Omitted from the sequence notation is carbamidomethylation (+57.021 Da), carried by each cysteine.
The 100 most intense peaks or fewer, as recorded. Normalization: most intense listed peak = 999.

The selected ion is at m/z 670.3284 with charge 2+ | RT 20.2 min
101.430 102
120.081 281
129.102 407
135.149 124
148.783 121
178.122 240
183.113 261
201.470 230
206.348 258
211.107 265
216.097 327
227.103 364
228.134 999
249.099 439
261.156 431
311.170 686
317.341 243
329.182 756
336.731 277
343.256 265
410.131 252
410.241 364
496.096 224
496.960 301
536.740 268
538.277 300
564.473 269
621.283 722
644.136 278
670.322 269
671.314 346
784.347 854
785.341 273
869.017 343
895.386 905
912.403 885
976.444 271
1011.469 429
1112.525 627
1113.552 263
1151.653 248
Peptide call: INTVQYGTSDNK
Match probability: 99%
Chemical formula: C56H90N16O22; Theoretical neutral mass: 1338.6416 Da; Share of listed intensity explained: 55%; Bond coverage: 6 of 11; Measured neutral mass: 1338.642 Da
Annotated peaks: y1-H2O+ 129.102, b2-NH3+ 211.107, internal NT 216.097, b2+ 228.134, y2+ 261.156, b3-H2O+ 311.170, b3+ 329.182, b4-H2O+ 410.241, y6+ 621.283, y7+ 784.347, y8-NH3+ 895.386, y8+ 912.403, y9+ 1011.469, y10+ 1112.525

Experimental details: Method used for fragmentation: HCD. The peptides are synthetic standards.